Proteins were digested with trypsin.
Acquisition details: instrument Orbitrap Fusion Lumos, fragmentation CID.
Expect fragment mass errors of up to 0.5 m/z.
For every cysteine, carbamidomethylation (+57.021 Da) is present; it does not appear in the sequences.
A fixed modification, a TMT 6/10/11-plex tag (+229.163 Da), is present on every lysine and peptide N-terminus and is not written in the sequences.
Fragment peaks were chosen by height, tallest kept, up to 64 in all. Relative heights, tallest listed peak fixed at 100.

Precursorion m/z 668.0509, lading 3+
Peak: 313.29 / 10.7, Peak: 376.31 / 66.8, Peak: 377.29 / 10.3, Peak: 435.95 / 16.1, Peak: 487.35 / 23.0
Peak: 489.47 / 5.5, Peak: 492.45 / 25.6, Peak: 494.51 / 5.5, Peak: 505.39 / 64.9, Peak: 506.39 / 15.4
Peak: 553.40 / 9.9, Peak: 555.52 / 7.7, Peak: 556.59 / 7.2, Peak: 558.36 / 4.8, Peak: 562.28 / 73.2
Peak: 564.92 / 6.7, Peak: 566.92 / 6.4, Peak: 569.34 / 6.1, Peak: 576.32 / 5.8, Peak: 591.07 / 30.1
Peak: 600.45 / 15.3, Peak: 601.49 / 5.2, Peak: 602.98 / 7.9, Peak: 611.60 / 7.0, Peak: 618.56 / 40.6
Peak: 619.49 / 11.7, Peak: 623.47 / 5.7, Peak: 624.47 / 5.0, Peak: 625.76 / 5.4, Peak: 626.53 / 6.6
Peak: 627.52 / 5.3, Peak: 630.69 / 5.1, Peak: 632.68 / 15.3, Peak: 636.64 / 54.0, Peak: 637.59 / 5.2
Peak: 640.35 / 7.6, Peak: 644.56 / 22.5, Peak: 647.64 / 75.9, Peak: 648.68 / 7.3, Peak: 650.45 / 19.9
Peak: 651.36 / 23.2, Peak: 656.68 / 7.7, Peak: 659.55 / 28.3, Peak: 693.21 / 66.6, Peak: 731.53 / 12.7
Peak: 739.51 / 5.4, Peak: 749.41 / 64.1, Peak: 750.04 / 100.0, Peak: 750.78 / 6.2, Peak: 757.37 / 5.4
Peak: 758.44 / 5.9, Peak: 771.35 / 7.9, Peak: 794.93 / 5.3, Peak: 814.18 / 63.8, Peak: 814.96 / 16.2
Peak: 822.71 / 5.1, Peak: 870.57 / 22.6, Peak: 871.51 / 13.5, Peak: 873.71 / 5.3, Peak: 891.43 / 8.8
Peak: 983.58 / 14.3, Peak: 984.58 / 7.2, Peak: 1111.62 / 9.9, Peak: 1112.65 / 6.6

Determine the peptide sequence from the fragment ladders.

Since the precursor at m/z 668.0509 has charge 3+, its neutral mass is 2001.131 Da.

Reading from the C-terminal end, the y series starts at water plus a proton (19.018):
y1 376.31: +357.29 = K(+229.16)
y2 505.39: +129.08 = E
y3 618.56: +113.17 = L/I
y4 731.53: +112.97 = L/I
y5 891.43: +159.90 = C(+57.02)
Between the last y ion and the whole peptide (MH+): 1110.71 = a stretch of undetermined residues

With a proton (1.007) as the starting point, the b ladder from the N-terminus reads:
b? 771.35: +770.34 = a stretch of undetermined residues
b? 870.57: +99.22 = V
b? 983.58: +113.01 = L/I
b? 1111.62: +128.04 = Q

That gives (770.34 Da)VLQCLLEK; these steps do not settle the rest. Each L may be isoleucine.

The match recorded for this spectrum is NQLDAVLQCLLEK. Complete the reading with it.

770.34 = (+229.16)-NQLDA (calculated 770.413)
Whole peptide: calculated 2001.133 Da, measured 2001.131.

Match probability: 0.99
Peak identities: y_1 376.31, y_1 13C 377.29, b_6²⁺ 435.95, y_2-H2O 487.35, b_7²⁺ 492.45, y_2 505.39, y_2 13C 506.39, y_7²⁺ 566.92, y_3-H2O 600.45, y_3 618.56, y_3 13C 619.49, b_9²⁺ 636.64, b_10²⁺ 693.21, y_4 731.53, b_11²⁺ 749.41, b_5 771.35, b_12²⁺ 814.18, b_6 870.57, b_6 13C 871.51, y_5 891.43, b_7 983.58, b_7 13C 984.58, b_8 1111.62, b_8 13C 1112.65